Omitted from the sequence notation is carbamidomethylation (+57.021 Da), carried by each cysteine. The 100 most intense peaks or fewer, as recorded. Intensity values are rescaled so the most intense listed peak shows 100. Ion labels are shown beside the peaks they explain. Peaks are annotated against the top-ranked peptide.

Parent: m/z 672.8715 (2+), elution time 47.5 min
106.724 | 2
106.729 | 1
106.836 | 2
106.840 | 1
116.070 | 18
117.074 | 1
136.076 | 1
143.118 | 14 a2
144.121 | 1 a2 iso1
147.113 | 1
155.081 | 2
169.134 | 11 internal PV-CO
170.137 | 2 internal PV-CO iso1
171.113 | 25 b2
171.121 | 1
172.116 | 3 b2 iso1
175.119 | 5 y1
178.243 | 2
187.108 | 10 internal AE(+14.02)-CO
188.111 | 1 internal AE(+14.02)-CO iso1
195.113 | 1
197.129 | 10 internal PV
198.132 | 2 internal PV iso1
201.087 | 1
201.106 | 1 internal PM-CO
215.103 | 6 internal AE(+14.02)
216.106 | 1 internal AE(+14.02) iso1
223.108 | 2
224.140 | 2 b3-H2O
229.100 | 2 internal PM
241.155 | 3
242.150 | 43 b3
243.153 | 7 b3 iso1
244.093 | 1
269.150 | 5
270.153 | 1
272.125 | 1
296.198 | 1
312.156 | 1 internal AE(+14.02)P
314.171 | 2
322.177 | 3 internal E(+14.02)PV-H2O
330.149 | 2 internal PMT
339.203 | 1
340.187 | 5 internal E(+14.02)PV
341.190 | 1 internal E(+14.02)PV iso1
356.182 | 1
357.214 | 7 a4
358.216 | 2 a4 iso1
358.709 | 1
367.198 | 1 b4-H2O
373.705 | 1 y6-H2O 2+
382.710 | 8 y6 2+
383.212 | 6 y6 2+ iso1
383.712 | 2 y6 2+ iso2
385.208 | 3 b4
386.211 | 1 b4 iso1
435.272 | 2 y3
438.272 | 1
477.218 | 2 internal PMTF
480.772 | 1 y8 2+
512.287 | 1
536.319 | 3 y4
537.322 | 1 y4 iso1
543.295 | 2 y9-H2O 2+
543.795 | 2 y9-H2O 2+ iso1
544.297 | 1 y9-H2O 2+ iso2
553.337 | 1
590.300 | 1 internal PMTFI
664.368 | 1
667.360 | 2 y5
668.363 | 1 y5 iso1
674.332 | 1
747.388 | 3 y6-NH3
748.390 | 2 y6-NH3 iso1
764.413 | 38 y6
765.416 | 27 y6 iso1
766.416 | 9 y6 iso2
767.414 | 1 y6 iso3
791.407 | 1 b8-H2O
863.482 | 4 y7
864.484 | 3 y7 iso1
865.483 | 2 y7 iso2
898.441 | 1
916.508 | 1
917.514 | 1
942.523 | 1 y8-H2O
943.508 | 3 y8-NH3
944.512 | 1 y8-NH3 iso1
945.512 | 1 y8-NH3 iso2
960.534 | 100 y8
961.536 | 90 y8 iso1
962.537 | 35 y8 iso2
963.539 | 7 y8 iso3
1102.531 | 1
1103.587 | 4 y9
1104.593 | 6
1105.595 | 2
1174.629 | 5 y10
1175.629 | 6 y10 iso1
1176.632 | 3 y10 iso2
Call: GIAE(+14.02)PVPMTFIR (0.90)
Elemental formula: C62H101N15O16S
Monoisotopic mass: 1343.7271 Da
Precursor mass error: +1.0 ppm
Matched intensity: 89%
Bond coverage: 9 of 11
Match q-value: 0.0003
Taxon: Prevotella intermedia
Measured neutral mass: 1343.728 Da

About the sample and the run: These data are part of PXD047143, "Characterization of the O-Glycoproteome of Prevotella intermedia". Organism: Prevotella intermedia ATCC 25611 = DSM 20706. Conditions of this sample: strain: ATCC 25611. Digest: trypsin. The instrument in this experiment was Orbitrap Fusion Lumos; ions were fragmented by HCD.